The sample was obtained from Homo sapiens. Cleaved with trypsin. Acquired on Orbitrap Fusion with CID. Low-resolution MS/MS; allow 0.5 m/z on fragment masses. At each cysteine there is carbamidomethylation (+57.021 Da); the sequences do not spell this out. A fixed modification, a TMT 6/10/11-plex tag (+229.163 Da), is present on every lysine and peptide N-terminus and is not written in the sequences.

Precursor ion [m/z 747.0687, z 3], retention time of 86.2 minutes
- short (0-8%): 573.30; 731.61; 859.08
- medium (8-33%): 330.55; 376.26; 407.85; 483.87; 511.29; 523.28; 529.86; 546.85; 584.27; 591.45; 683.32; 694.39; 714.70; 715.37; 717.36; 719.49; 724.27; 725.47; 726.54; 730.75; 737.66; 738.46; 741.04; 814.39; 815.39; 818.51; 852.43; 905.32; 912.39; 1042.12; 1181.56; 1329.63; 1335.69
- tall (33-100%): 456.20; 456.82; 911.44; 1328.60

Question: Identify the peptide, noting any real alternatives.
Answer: PALPEDGGSGAFPPGHFK
Reliability: 99%

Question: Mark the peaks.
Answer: [(376.26, "y1+"), (407.85, "y5++"), (456.20, "y6++"), (483.87, "b8++"), (511.29, "b3+"), (523.28, "y2+"), (529.86, "y7++"), (546.85, "b10-H2O++"), (591.45, "b11++"), (694.39, "y12++"), (717.36, "y4+"), (741.04, "prec-H2O+++"), (814.39, "y5+"), (815.39, "y5+ 13C"), (852.43, "b6+"), (859.08, "b16++"), (911.44, "y6+"), (912.39, "y6+ 13C"), (1181.56, "b11+"), (1328.60, "b12+"), (1329.63, "b12+ 13C")]

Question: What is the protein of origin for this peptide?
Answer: Fibroblast growth factor 2 (FGF2, P09038), residues 143 to 160.

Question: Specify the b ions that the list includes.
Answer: b3, b6, b8, b11, b12 and b16.

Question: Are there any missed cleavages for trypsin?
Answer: The peptide contains none.